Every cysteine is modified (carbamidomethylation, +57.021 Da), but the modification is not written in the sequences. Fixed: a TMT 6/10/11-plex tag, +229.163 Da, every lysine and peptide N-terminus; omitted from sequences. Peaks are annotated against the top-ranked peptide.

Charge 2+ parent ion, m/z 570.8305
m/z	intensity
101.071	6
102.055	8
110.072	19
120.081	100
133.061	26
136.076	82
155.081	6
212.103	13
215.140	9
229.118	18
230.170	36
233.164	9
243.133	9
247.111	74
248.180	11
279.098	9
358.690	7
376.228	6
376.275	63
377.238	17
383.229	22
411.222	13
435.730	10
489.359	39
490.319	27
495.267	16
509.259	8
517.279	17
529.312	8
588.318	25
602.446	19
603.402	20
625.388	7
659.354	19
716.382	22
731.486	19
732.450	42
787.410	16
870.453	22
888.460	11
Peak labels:
- y(1)+ +N, 133.061
- b(1)+ +F, 377.238
- b(2)+ +L, 490.319
- b(3)+ +L, 603.402
- b(4)+ +E, 732.450
- y(2)-NH3+, 279.098
- imm. E, 102.055
- imm. F, 120.081
- imm. Y, 136.076
- cleaved tag, 230.170
Peptide candidates:
#1 FLLEIYN	95%
Share of listed intensity explained: 40% | Backbone bonds with an ion: 5 of 6 | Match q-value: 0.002 | Neutral mass: 1139.646 Da | Peptide ends: one end was not made by the enzyme | Residues whose order the peaks leave open: I5-Y6

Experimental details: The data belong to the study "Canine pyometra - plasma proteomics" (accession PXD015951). The sample derives from Canis lupus familiaris. Plasma proteome profiles of dogs with pyometra, a uterine inflammatory disease from secondary bacterial infection, were compared with clinically healthy dogs. Six healthy and six affected bitches were analysed with TMT sixplex labelling, with a pooled internal standard in each set. Sample details: material: blood plasma. Proteins were digested with trypsin. Instrument: Q Exactive Plus.